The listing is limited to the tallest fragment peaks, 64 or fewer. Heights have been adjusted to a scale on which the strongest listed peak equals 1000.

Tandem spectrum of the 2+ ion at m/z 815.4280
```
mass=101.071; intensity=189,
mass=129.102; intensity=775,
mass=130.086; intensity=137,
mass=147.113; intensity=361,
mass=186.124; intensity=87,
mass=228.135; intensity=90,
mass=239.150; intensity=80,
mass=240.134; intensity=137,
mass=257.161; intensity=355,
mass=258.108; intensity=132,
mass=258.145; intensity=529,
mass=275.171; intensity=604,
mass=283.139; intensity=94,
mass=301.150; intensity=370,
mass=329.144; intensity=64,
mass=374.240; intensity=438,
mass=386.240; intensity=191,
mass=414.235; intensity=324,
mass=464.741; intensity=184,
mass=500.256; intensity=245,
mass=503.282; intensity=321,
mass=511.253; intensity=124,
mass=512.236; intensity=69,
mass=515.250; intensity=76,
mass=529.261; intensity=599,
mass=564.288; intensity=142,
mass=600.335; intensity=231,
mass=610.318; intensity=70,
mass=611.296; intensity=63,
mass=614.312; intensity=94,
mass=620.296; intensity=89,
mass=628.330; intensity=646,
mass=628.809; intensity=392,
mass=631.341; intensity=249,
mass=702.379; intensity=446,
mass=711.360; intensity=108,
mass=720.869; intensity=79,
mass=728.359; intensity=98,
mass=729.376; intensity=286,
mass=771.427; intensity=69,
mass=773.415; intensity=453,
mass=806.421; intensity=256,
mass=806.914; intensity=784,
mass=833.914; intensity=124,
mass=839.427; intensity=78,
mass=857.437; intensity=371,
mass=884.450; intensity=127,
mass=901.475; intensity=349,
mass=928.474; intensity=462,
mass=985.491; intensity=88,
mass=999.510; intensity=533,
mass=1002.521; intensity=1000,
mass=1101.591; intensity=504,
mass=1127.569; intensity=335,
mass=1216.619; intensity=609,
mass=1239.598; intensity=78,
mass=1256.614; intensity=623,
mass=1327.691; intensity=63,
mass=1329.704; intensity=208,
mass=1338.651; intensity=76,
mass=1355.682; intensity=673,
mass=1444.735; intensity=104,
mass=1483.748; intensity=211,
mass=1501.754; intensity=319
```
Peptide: KGDIDVTQAAQEVQK [0.99]
PTMs: none
Chemical formula: C68H116N20O26
Calculated monoisotopic mass: 1628.8370 Da
Share of listed intensity explained: 95%
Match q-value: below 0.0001
From protein: Alpha-N-acetylglucosaminidase (Amuc_1220, B2URG0)
Location: 313-327
Protein's organism: Akkermansia muciniphila
Neutral mass: 1628.841 Da
Order not fixed by the main ion series: none
Ions assigned:
| m/z | ion |
|---|---|
| 101.071 | imm Q |
| 129.102 | y1-H2O |
| 130.086 | y1-NH3 |
| 147.113 | y1 |
| 186.124 | b2 |
| 228.135 | internal-VQ |
| 257.161 | y2-H2O |
| 258.108 | internal-QE |
| 258.145 | y2-NH3 |
| 275.171 | y2 |
| 283.139 | b3-H2O |
| 301.150 | b3 |
| 329.144 | internal-AQE |
| 374.240 | y3 |
| 386.240 | a4 |
| 414.235 | b4 |
| 464.741 | b9^2+ |
| 500.256 | b10^2+ |
| 503.282 | y4 |
| 511.253 | b5-H2O |
| 512.236 | b5-NH3 |
| 529.261 | b5 |
| 564.288 | b11^2+ |
| 600.335 | a6 |
| 610.318 | b6-H2O |
| 614.312 | y5-NH3 |
| 620.296 | b12-NH3^2+ |
| 628.330 | b6 |
| 628.809 | b12^2+ |
| 631.341 | y5 |
| 702.379 | y6 |
| 729.376 | b7 |
| 773.415 | y7 |
| 806.421 | p-H2O^2+ |
| 806.914 | p-NH3^2+ |
| 839.427 | b8-H2O |
| 857.437 | b8 |
| 884.450 | y8-NH3 |
| 901.475 | y8 |
| 928.474 | b9 |
| 985.491 | y9-NH3 |
| 999.510 | b10 |
| 1002.521 | y9 |
| 1101.591 | y10 |
| 1127.569 | b11 |
| 1216.619 | y11 |
| 1256.614 | b12 |
| 1327.691 | a13 |
| 1329.704 | y12 |
| 1338.651 | b13-NH3 |
| 1355.682 | b13 |
| 1444.735 | y13 |
| 1483.748 | b14 |
| 1501.754 | y14 |

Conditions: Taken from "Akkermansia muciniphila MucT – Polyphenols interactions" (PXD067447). The material is from Akkermansia muciniphila ATCC BAA-835. The sample: strain: MucT (ATCC BAA-835); material: cells; medium: basal medium; treatment: vehicle control; time: 12 h. Protease used: trypsin. Which instrument and fragmentation? Orbitrap Exploris 480 and HCD.